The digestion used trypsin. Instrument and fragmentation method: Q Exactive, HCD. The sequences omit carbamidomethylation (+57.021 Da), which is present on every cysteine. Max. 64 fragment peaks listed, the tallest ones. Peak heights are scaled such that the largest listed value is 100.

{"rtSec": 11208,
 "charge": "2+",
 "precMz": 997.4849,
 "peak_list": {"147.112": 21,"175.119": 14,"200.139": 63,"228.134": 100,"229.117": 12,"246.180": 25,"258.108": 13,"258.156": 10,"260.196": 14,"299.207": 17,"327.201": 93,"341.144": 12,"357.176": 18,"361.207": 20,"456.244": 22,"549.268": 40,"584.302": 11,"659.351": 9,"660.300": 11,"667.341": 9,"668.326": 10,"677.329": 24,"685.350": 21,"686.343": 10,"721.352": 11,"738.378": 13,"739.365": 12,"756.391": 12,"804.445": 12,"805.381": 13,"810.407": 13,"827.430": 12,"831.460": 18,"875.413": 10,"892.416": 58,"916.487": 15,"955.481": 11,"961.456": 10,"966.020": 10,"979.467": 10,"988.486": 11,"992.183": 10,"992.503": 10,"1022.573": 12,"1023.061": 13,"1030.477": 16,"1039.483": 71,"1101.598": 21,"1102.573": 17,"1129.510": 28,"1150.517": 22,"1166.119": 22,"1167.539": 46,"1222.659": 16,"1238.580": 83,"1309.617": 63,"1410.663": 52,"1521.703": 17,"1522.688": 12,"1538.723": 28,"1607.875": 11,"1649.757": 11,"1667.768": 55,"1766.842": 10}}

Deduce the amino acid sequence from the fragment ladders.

The precursor ion (m/z 997.4849, charge 2+) has a neutral mass of 1992.955 Da.

Reading the y ions from the C-terminus, with water plus a proton (19.018) as the start:
y1 147.112: +128.094 = K
y2 246.180: +99.068 = V
y3 361.207: +115.027 = D
y5 549.268: +188.061 = possibly G + M, or S + T
y6 677.329: +128.061 = Q
y7 805.381: +128.052 = Q
y8 892.416: +87.035 = S
y9 1039.483: +147.067 = F
y10 1167.539: +128.056 = Q
y11 1238.580: +71.041 = A
y12 1309.617: +71.037 = A
y13 1410.663: +101.046 = T
y14 1538.723: +128.060 = Q
y15 1667.768: +129.045 = E
y16 1766.842: +99.074 = V
From the end of the y ladder to the whole peptide (MH+): 227.12 = possibly A + R, or L/I + N, or Q + V

b ladder, read from the N-terminal end, beginning with a proton (1.007):
b2 228.134: +227.127 = possibly A + R, or L/I + N, or Q + V
b3 327.201: +99.067 = V
b4 456.244: +129.043 = E
b5 584.302: +128.058 = Q
b6 685.350: +101.048 = T
b7 756.391: +71.041 = A
b8 827.430: +71.039 = A
b9 955.481: +128.051 = Q

So far the sequence reads [227.127]VEQTAAQFSQQ[188.061]DVK, with masses in place of the unread parts.

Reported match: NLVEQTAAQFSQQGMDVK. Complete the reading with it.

NL weighs 227.127, for the gap of 227.127.
GM weighs 188.062, for the gap of 188.061.
Peptide mass: 1992.957 Da (calculated).

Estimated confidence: confident, 99%
Interpreted peaks: y1 at 147.112 | a2 at 200.139 | b2 at 228.134 | internal VE at 229.117 | y2 at 246.180 | internal EQ at 258.108 | a3 at 299.207 | b3 at 327.201 | internal VEQ at 357.176 | y3 at 361.207 | b4 at 456.244 | y5 at 549.268 | b5 at 584.302 | y6-NH3 at 660.300 | b6-H2O at 667.341 | b6-NH3 at 668.326 | y6 at 677.329 | b6 at 685.350 | b7-H2O at 738.378 | b7-NH3 at 739.365 | b7 at 756.391 | y7 at 805.381 | b8 at 827.430 | y16-NH3++ at 875.413 | y8 at 892.416 | b9 at 955.481 | parent-H2O++ at 988.486 | y9 at 1039.483 | y10-NH3 at 1150.517 | y10 at 1167.539 | y11 at 1238.580 | y12 at 1309.617 | y13 at 1410.663 | y14-NH3 at 1521.703 | y14 at 1538.723 | y15-H2O at 1649.757 | y15 at 1667.768 | y16 at 1766.842